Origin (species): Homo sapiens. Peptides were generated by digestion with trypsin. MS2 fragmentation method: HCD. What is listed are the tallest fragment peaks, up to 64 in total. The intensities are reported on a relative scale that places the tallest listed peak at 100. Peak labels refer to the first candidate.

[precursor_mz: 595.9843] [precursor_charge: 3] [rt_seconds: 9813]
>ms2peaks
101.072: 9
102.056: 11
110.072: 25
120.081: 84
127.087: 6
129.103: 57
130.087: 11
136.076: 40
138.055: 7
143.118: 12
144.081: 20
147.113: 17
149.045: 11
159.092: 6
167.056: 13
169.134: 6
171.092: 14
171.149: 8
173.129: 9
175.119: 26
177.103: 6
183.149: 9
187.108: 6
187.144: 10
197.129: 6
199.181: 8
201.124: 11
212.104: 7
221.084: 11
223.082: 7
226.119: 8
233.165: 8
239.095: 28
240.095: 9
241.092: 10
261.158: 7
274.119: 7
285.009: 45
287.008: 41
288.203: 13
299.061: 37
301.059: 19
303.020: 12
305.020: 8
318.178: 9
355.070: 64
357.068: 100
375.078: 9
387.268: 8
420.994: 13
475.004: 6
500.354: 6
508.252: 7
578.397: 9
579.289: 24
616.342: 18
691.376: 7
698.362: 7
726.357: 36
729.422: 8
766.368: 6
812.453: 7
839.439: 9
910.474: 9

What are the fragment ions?
147.11: y1, 261.16: y2, 318.18: y3, 616.34: y6, 729.42: y7, 508.25: b5, 579.29: b6, 726.36: b7, 839.44: b8, 910.47: b9, 129.10: y1-H2O, 130.09: y1-NH3, 698.36: a7, 101.07: imm Q, 102.06: imm E, 110.07: imm H, 120.08: imm F

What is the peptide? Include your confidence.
{"HGIEAAFLAM[Oxidation]LGLQGNK": "very strong"}

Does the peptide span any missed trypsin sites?
No missed cleavages.